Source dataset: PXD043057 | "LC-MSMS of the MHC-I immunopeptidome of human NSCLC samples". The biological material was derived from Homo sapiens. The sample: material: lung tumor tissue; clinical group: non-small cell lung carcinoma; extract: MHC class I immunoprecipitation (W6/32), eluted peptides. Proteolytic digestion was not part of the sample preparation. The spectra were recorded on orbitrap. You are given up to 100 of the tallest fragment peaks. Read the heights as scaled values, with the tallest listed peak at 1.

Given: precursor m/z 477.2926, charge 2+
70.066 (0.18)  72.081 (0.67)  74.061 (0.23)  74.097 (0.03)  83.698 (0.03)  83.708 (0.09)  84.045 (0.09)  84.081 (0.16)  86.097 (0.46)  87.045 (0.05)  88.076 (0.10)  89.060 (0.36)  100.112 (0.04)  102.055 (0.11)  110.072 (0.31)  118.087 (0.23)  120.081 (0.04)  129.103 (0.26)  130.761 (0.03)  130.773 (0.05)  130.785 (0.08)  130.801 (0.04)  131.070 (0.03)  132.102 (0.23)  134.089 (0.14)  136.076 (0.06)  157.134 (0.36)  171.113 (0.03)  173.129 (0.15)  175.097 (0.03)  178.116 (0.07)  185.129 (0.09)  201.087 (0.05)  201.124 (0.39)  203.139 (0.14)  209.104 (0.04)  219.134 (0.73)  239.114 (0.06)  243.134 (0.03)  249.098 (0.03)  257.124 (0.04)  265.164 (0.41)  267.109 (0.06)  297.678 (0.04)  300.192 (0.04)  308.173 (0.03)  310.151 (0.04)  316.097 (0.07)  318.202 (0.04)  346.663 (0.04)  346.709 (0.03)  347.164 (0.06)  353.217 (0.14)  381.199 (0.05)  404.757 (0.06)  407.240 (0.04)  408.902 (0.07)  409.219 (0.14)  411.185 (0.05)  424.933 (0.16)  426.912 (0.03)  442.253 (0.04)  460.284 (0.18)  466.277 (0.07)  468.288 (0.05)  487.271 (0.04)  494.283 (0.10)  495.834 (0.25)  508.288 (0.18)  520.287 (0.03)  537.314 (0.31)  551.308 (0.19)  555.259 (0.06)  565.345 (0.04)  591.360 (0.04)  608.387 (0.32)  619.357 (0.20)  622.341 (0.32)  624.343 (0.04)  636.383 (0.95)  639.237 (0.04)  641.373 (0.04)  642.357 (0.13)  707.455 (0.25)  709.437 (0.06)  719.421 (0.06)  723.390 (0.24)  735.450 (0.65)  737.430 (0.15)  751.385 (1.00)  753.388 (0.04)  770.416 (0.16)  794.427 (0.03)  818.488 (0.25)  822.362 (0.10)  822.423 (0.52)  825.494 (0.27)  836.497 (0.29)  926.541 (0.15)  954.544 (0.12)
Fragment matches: 636.38 is b6 | 219.13 is y2 | 72.08 is Imm-V | 735.45 is b7 | 201.12 is y2-H2O | 608.39 is a6 | 537.31 is b5 | 110.07 is Imm-H | 836.50 is b8 | 825.49 is y8 | 818.49 is b8-H2O | 707.46 is a7 | 118.09 is y1 | 74.06 is Imm-T | 619.36 is b6-NH3 | 84.08 is Imm-K-NH3 | 409.22 is int. VTHA | 466.28 is b4 | 468.29 is precursor-H2O²⁺ | 407.24 is int. HAVV | 300.19 is y3-H2O | 310.15 is int. THA | 318.20 is y3 | 520.29 is b5-NH3 | 308.17 is int. HAV
Hits:
1. KVTHAVVTV, probability 0.99
Elemental formula: C43H76N12O12 | Mass error: +0.1 ppm | Share of listed intensity explained: 42% | Backbone bonds with an ion: 6 of 8 | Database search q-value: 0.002 | Precursor neutral mass: 952.571 Da | Order taken from the database: V2-H4